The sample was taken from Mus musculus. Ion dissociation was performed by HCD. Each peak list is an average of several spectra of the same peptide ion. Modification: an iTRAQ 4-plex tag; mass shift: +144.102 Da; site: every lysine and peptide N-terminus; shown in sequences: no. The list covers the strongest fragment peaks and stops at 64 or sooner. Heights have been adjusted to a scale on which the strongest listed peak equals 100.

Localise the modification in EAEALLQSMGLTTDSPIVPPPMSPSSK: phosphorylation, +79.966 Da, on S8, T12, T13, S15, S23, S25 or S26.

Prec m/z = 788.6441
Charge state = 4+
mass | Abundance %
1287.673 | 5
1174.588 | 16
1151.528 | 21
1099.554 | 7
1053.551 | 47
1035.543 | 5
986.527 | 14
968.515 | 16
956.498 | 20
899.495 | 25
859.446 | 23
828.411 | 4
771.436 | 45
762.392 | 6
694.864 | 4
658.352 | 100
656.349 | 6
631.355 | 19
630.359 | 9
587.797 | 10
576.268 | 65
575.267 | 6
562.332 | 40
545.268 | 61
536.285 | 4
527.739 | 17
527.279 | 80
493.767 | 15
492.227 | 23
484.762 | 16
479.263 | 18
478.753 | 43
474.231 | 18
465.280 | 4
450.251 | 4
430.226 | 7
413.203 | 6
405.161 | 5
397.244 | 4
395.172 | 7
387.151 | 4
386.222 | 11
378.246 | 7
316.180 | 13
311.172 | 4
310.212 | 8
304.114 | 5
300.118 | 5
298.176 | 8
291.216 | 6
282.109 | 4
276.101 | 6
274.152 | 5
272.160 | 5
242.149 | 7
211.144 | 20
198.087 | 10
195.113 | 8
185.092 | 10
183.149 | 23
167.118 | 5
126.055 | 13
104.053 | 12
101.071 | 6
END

Compatible with y3 at 465.280 and y4 at 562.332: S23. Not compatible: S25. On the basis of y2 at 378.246, y3 at 465.280 and y4 at 562.332, the site that fits is S23, not S26. A fit to y8^2+ at 527.739, y9^2+ at 576.268 and y9 at 1151.528 is obtained with S23 and not with S15. With the modification at S23, the peptide reads EAEALLQSMGLTTDSPIVPPPMS(ph)PSSK.

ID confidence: 0.99
Fragment ions:
m/z 291.216: y1
m/z 378.246: y2
m/z 465.280: y3
m/z 562.332: y4
m/z 527.739: y8^2+
m/z 1151.528: y9
m/z 576.268: y9^2+
m/z 274.152: b1
m/z 474.231: b3
m/z 545.268: b4
m/z 658.352: b5
m/z 771.436: b6
m/z 899.495: b7
m/z 986.527: b8
m/z 1174.588: b10
m/z 1287.673: b11
m/z 631.355: y5-H3PO4
m/z 316.180: y5-H3PO4^2+
m/z 762.392: y6-H3PO4
m/z 859.446: y7-H3PO4
m/z 430.226: y7-H3PO4^2+
m/z 956.498: y8-H3PO4
m/z 478.753: y8-H3PO4^2+
m/z 1053.551: y9-H3PO4
m/z 527.279: y9-H3PO4^2+
m/z 968.515: b8-H2O
m/z 1099.554: b9-H2O
m/z 630.359: a5
m/z 167.118: int PP-CO
m/z 183.149: int PI-CO
m/z 185.092: int SP
m/z 195.113: int PP
m/z 211.144: int PI
m/z 242.149: int LQ
m/z 272.160: int GLT
m/z 276.101: int SMG
m/z 282.109: int DSP-H2O
m/z 298.176: int SPI
m/z 300.118: int DSP
m/z 304.114: int TDS
m/z 310.212: int PIV
m/z 397.244: int SPIV
m/z 405.161: int TTDS
m/z 413.203: int DSPI
m/z 101.071: imm. Q
m/z 104.053: imm. M
m/z 479.263: y8-H3PO4^2+ M+1